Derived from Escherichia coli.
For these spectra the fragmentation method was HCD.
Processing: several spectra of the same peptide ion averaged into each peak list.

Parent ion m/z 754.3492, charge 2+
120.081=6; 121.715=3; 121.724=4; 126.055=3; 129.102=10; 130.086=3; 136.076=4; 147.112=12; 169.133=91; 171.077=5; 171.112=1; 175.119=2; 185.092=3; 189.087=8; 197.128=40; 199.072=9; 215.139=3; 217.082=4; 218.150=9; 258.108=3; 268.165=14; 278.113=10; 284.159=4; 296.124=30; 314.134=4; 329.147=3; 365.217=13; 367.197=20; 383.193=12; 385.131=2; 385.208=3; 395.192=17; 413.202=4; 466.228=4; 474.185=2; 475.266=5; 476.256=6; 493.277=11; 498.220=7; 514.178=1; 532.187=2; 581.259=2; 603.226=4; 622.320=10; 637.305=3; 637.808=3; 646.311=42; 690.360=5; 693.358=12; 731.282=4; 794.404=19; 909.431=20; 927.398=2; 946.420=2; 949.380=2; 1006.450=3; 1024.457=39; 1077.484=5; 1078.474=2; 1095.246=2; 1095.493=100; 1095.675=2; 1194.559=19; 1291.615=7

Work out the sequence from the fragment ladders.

With m/z 754.3492 and charge 2+, the precursor has a neutral mass of 1506.684 Da.

With water plus a proton (19.018) as the starting point, the y ladder from the C-terminus reads:
y1 147.112: +128.094 = K
y2 218.150: +71.038 = A
y3 365.217: +147.067 = F
y4 493.277: +128.060 = Q
y5 622.320: +129.043 = E
y6 693.358: +71.038 = A
y7 794.404: +101.046 = T
y8 909.431: +115.027 = D
y9 1024.457: +115.026 = D
y10 1095.493: +71.036 = A
y11 1194.559: +99.066 = V
y12 1291.615: +97.056 = P
Step from the final y ion to the whole peptide (MH+): 216.08 = a gap that fits C + L/I, or D + T, or E + S (order open)

b series read N-terminus first; origin at a proton (1.007):
b2 217.082: +216.075 = a gap that fits C + L/I, or D + T, or E + S (order open)
b3 314.134: +97.052 = P
b4 413.202: +99.068 = V

Combined: [gap 216.075]PVADDTAEQFAK. These steps give only the mass of each gap.

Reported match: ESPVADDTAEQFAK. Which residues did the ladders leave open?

Gap 216.075 -> ES (216.075)
Whole peptide: calculated 1506.684 Da, measured 1506.684.

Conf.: very high
Ion assignments: immonium F = 120.081, y1-H2O = 129.102, y1-NH3 = 130.086, y1 = 147.112, int. PV-CO = 169.133, int. VA = 171.112, int. SP = 185.092, a2 = 189.087, int. PV = 197.128, b2-H2O = 199.072, b2 = 217.082, y2 = 218.150, int. EQ = 258.108, int. PVA = 268.165, int. SPV = 284.159, b3-H2O = 296.124, b3 = 314.134, int. AEQ = 329.147, y3 = 365.217, int. PVAD = 383.193, a4 = 385.208, b4-H2O = 395.192, b4 = 413.202, b5-H2O = 466.228, y4-H2O = 475.266, y4 = 493.277, int. PVADD = 498.220, b6-H2O = 581.259, y5 = 622.320, y12-H2O²⁺ = 637.305, y12-H2O²⁺ M+1 = 637.808, y12²⁺ = 646.311, y6 = 693.358, y7 = 794.404, y8 = 909.431, y9-H2O = 1006.450, y9 = 1024.457, y10-H2O = 1077.484, y10-NH3 = 1078.474, y10 = 1095.493, y11 = 1194.559, y12 = 1291.615